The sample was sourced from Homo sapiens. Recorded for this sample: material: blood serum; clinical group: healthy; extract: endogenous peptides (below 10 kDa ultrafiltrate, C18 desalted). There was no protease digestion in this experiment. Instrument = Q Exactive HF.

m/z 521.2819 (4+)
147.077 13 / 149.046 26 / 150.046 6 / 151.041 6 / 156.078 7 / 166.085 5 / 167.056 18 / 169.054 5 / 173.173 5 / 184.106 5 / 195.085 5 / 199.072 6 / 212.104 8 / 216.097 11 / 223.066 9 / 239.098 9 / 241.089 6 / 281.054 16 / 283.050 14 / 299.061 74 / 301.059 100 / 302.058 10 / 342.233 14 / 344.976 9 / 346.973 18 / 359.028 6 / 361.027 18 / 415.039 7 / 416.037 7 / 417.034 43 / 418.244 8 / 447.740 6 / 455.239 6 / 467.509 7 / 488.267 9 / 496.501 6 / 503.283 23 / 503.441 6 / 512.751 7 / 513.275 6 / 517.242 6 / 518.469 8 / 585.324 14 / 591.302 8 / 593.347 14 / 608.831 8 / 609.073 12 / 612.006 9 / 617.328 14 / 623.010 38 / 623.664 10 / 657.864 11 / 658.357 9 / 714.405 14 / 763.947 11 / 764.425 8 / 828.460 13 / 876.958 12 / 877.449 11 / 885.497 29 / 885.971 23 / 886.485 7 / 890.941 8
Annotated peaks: y9^2+ = 593.347; y10^2+ = 657.864; y11^2+ = 714.405; y12^2+ = 763.947; y13^2+ = 828.460; y14^2+ = 885.497; y15^3+ = 623.010; y15^4+ = 467.509; b2 = 216.097; b9^2+ = 513.275; b10^2+ = 591.302; y14-NH3^2+ = 876.958; b2-NH3 = 199.072; y10^2+ isotope = 658.357; y14-NH3^2+ isotope = 877.449
Potential peptides:
1. TNPNEVLEKRNKIREQN	99%
Elemental formula: C86H148N30O30 | Monoisotopic mass: 2081.0978 Da | Mass error: +0.4 ppm | Species: Homo sapiens